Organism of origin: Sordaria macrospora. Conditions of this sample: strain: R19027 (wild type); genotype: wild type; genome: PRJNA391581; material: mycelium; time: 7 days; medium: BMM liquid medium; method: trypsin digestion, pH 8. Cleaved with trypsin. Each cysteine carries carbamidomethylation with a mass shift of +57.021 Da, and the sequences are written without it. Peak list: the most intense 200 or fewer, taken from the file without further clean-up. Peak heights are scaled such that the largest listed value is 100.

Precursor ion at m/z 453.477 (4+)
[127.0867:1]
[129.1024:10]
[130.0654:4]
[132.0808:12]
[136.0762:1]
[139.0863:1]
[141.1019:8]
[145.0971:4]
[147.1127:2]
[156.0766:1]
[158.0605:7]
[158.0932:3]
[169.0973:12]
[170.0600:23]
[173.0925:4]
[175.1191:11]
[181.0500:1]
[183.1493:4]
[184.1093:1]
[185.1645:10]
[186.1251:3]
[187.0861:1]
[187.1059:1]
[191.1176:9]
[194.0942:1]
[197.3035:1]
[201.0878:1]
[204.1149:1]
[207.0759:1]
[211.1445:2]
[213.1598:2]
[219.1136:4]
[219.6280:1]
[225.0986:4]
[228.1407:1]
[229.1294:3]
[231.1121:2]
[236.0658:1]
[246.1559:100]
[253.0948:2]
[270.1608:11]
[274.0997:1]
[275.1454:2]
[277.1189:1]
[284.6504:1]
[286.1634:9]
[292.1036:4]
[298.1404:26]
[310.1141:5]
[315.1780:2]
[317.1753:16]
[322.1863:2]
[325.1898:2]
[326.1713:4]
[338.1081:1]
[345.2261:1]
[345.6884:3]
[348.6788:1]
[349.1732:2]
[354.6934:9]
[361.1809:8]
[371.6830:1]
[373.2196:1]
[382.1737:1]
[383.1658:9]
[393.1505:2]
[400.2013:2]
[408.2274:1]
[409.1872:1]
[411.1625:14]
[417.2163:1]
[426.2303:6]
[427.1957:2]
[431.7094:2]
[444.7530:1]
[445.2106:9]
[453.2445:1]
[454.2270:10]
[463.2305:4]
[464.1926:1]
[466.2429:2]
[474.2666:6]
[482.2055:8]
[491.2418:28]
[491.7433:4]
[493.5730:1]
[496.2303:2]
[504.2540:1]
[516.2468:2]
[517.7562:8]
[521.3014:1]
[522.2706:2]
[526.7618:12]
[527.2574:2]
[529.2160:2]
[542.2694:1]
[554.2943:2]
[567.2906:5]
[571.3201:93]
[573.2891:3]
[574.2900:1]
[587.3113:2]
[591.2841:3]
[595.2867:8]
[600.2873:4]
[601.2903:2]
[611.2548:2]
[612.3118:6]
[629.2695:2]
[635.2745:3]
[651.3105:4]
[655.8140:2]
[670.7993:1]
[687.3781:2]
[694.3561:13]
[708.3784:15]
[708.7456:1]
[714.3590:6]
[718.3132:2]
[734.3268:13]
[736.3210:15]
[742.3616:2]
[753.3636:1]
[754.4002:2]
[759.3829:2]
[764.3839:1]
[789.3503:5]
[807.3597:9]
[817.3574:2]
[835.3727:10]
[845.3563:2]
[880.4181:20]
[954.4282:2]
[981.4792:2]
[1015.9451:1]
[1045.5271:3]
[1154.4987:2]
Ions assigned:
175.1191: y1 +R
246.1559: y2 +A
361.1809: y3 +D
474.2666: y4 +I
571.3201: y5 +P
286.1634: y5^2
708.3784: y6 +H
354.6934: y6^2
275.1454: y7^3 +D
880.4181: y8 +G
981.4792: y9 +T
491.2418: y9^2
526.7618: y10^2 +A
600.2873: y11^2 +F
542.2694: y15^3
315.1780: b2 +WK
158.0932: b2^2
612.3118: b5 +PAE
759.3829: b6 +F
466.2429: b8^2 +AT
229.1294: y2-17
554.2943: y5-17
345.6884: y6-18^2
431.7094: y8-18^2
517.7562: y10-18^2
591.2841: y11-18^2
655.8140: y12-18^2
595.2867: b5-17
742.3616: b6-17
371.6830: b6-17^2
141.1019: int(PA-28)
145.0971: int(AT-28)
169.0973: int(PA)
173.0925: int(AT)
183.1493: int(PI-28)
191.1176: int(FA-28)
201.0878: int(AE)
211.1445: int(PI)
219.1136: int(FA)
225.0986: int(DH-28)
253.0948: int(DH)
277.1189: int(EF)
298.1404: int(PAE)
310.1141: int(GDH)
326.1713: int(PID)
411.1625: int(TGDH)
445.2106: int(PAEF)
463.2305: int(DHPI)
516.2468: int(PAEFA)
491.7433: y9^2+i
Putative peptide: WKPAEFATGDHPIDAR
Posterior probability: 99%
Modified residues: none
Chemical formula: C82H119N23O24
Monoisotopic mass: 1809.8798 Da
Matched intensity: 61%
Bond coverage: 13 of 15
Source protein: Glycosyl transferase CAP10 domain-containing protein (SMACR_03554, A0A8S9A2T6)
Position in protein: 121-136
Species: Sordaria macrospora
Precursor neutral mass: 1809.879 Da
Order not fixed by the main ion series: P3-E5